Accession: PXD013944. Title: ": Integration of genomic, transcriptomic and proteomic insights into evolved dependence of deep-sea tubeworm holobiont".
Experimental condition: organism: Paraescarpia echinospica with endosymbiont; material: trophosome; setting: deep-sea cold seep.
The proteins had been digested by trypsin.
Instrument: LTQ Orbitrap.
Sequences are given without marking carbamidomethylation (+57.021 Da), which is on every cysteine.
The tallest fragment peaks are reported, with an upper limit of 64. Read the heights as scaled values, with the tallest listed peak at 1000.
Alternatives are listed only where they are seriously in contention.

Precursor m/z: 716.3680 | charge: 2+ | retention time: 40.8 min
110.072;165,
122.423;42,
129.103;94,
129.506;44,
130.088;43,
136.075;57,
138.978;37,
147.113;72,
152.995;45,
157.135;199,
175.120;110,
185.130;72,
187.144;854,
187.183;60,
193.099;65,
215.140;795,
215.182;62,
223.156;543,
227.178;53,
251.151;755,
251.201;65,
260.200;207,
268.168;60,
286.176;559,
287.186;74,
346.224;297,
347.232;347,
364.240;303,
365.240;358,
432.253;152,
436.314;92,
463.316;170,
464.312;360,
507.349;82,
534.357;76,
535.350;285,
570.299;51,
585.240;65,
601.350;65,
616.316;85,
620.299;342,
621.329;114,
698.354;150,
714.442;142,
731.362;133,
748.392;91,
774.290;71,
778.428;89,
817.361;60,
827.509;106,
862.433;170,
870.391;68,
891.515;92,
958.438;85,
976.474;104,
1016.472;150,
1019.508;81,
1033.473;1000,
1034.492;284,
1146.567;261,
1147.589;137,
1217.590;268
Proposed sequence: TLAIGNNQGMGDIK
Estimated probability: 99%
Other candidates: none found
Modified residues: none; Chemical formula: C59H102N18O21S; Monoisotopic mass: 1430.7188 Da; Precursor mass error: +1.9 ppm; Intensity explained: 40%
Ion assignments: 129.103 -> y1-H2O, 130.088 -> y1-NH3, 147.113 -> y1, 187.144 -> a2, 215.140 -> b2, 260.200 -> y2, 268.168 -> b3-H2O, 286.176 -> b3, 432.253 -> y4, 620.299 -> y6, 958.438 -> y9-H2O, 1033.473 -> y10, 1146.567 -> y11, 1217.590 -> y12